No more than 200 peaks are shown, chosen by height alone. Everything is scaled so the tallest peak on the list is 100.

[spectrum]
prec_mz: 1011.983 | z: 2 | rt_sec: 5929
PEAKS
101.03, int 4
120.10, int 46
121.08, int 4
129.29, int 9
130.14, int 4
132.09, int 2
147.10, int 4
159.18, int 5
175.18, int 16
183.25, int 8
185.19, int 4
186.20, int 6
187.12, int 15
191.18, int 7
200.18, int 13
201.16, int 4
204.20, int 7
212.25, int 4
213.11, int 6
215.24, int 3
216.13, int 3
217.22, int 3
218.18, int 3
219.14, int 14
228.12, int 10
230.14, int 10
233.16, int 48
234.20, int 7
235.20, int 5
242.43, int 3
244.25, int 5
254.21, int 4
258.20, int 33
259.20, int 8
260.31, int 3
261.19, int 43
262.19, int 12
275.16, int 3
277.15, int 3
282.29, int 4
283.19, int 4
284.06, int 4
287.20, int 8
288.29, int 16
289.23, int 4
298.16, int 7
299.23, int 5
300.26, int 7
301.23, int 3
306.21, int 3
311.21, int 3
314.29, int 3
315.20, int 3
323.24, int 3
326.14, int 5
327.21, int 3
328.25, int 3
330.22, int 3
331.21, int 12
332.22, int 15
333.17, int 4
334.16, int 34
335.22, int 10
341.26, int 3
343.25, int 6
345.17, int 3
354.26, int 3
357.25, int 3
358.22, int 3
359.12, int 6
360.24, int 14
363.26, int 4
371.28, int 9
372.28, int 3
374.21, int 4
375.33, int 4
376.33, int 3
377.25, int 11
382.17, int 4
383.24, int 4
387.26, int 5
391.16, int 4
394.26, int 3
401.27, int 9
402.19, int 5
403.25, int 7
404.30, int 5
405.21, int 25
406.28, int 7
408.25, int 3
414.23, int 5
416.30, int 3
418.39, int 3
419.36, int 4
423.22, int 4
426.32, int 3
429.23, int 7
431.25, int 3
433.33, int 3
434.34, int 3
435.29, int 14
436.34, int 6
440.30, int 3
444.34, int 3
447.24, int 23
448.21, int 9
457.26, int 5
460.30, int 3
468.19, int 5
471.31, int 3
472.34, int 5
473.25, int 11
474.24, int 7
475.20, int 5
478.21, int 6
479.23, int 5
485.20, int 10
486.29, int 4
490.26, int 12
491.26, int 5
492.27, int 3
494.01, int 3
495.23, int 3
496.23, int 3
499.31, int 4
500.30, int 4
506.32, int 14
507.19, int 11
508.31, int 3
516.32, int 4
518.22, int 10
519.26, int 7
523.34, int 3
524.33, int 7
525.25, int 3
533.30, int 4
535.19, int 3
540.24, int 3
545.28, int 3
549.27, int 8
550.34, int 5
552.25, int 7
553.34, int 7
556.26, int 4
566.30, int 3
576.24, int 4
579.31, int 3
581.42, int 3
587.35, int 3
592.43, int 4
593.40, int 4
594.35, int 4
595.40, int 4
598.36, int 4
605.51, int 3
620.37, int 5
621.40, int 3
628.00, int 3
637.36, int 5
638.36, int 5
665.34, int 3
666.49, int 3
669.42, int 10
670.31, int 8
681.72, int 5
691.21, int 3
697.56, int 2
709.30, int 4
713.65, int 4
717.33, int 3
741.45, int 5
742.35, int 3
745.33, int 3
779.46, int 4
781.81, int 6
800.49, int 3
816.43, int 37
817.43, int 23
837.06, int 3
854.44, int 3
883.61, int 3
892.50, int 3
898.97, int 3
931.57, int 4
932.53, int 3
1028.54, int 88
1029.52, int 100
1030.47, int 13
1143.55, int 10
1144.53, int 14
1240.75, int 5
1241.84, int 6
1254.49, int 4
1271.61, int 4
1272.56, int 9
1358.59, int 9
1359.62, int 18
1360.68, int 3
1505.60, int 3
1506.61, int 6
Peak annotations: 1028.54 y8 | 233.16 a2 | 120.10 imm(F) | 261.19 b2 | 816.43 y6 | 447.24 b4 | 817.43 y6 M+1 | 175.18 y1 | 288.29 y2 | 332.22 b3 | 506.32 y4 | 435.29 y3 | 490.26 a5 | 669.42 y5 | 1143.55 y9 | 518.22 b5 | 448.21 b4 M+1 | 1358.59 y11 | 429.23 b4-H2O | 637.36 a6 | 500.30 b5-H2O | 931.57 y7 | 1271.61 y10 | 314.29 b3-H2O | 665.34 b6 | 932.53 y7 M+1
Peptide: LFADAFSQDPDFYAFIR, confident
Theoretical neutral mass: 2021.9523 Da; Intensity explained: 32%; Order not shown by the fragments: L1-F2

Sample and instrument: Recorded for this sample: organism: Salmonella enterica serovar Typhimurium; material: cells; medium: M9CA medium with glucose. Protease used: trypsin. Data acquired on Orbitrap Fusion Lumos. Fragment tolerance: 0.5 m/z.